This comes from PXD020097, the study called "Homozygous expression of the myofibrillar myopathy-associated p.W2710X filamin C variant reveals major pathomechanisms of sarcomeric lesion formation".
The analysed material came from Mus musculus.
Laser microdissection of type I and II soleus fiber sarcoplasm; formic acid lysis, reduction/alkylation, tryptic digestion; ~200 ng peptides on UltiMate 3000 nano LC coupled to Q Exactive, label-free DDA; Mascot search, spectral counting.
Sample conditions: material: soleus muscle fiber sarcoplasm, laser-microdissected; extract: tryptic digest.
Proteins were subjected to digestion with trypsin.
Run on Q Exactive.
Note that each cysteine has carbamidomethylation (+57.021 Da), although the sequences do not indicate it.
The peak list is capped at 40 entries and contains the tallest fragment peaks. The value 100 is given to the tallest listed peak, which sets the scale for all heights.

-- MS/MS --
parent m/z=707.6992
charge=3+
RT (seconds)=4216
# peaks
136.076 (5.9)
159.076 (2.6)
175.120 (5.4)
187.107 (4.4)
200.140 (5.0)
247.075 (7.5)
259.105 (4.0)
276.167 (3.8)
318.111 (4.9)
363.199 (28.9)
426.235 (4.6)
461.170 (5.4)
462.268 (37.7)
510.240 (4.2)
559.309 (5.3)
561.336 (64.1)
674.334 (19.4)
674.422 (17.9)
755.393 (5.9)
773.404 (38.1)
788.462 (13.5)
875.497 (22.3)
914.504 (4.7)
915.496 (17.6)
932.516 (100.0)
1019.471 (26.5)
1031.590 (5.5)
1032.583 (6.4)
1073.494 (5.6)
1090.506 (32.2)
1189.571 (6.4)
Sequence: KTESIDVMDAVGSNIVVSTR, 99%
Modifications: none; Elemental formula: C88H153N25O33S; Precursor error: -1.2 ppm; Intensity explained: 95%; Source protein: NADH-ubiquinone oxidoreductase 75 kDa subunit, mitochondrial (Ndufs1, Q91VD9); Protein positions: 247-266; Measured neutral mass: 2120.076 Da; Stretches of unproven order: K1-I5, M8-D9
Labelled peaks:
- y9, 932.516
- y5, 561.336
- b7, 773.404
- y4, 462.268
- b10, 1090.506
- y3, 363.199
- b9, 1019.471
- y8, 875.497
- b6, 674.334
- y6, 674.422
- y9-17, 915.496
- y7, 788.462
- int MD, 247.075
- b11, 1189.571
- b7-18, 755.393
- b10-17, 1073.494
- y10, 1031.590
- int DVMD, 461.170
- y1, 175.120
- b5, 559.309
- int MDA, 318.111
- y9-18, 914.504
- int VS, 187.107
- b9^2, 510.240
- int GSN, 259.105
- y2, 276.167